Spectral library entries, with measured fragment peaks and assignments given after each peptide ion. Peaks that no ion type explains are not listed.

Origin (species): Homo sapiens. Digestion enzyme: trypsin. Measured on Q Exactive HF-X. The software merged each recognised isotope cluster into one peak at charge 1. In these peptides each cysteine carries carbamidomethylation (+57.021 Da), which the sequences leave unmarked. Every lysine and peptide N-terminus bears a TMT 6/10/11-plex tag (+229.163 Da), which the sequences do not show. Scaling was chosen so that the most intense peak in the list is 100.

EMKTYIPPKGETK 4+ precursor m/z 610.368
136.076	8 imm(Y)
230.171	47 intact tag
359.215	3 b1
376.277	13 y1
474.785	2 b4²⁺
477.325	8 y2
663.388	3 y4
737.437	5 y9-NH3²⁺
1083.631	12 a5
1111.625	29 b5
1196.715	10 a6
1214.756	42 y7
1224.709	14 b6
2438.461	100 parent
Match confidence: 99%